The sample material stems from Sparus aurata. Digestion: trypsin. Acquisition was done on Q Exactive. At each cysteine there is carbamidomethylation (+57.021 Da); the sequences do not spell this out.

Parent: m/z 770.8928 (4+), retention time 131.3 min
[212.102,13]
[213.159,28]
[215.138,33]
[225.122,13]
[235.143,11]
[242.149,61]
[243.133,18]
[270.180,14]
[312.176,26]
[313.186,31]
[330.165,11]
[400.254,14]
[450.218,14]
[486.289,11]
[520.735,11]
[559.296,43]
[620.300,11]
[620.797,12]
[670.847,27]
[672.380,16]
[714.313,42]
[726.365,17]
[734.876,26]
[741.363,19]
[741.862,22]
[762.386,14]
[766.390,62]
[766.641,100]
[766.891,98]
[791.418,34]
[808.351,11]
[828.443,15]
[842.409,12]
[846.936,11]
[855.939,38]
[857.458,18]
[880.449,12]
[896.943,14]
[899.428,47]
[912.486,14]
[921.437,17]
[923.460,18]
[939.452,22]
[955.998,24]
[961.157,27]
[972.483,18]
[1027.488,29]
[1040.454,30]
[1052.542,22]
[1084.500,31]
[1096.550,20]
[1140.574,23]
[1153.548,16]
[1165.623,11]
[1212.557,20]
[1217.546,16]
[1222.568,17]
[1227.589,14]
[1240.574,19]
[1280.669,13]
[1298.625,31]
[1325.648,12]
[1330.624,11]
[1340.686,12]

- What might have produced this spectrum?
  QALESERNELSIELQSLLQGKGESEHR (confidence 0.99)

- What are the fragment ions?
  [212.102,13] ?
[213.159,28] ?
[215.138,33] ?
[225.122,13] int. LE-H2O
[235.143,11] ?
[242.149,61] int. LQ
[243.133,18] int. LE
[270.180,14] ?
[312.176,26] y2
[313.186,31] b3
[330.165,11] int. LES
[400.254,14] ?
[450.218,14] y8(2+)
[486.289,11] ?
[520.735,11] b9-NH3(2+)
[559.296,43] ?
[620.300,11] b11-H2O(2+)
[620.797,12] b11-NH3(2+)
[670.847,27] y12(2+)
[672.380,16] ?
[714.313,42] y6
[726.365,17] y13-NH3(2+)
[734.876,26] y13(2+)
[741.363,19] b13-H2O(2+)
[741.862,22] b13-NH3(2+)
[762.386,14] ?
[766.390,62] precursor-H2O(4+)
[766.641,100] precursor-NH3(4+)
[766.891,98] precursor-NH3(4+) 13C
[791.418,34] y14(2+)
[808.351,11] ?
[828.443,15] ?
[842.409,12] y7
[846.936,11] y15-H2O(2+)
[855.939,38] y15(2+)
[857.458,18] ?
[880.449,12] y23(3+)
[896.943,14] ?
[899.428,47] y8
[912.486,14] y16(2+)
[921.437,17] ?
[923.460,18] y24(3+)
[939.452,22] ?
[955.998,24] y17(2+)
[961.157,27] y25(3+)
[972.483,18] ?
[1027.488,29] y9
[1040.454,30] b9-NH3
[1052.542,22] ?
[1084.500,31] ?
[1096.550,20] ?
[1140.574,23] y10
[1153.548,16] b10-NH3
[1165.623,11] ?
[1212.557,20] ?
[1217.546,16] ?
[1222.568,17] ?
[1227.589,14] ?
[1240.574,19] b11-NH3
[1280.669,13] ?
[1298.625,31] ?
[1325.648,12] ?
[1330.624,11] ?
[1340.686,12] y12
Looks chimeric with: TIIQYIDNQFER/2 at m/z 770.39, with b2 (215.138), y6 (808.351), y7 (921.437), y8 (1084.500), y9 (1212.557), y10 (1325.648)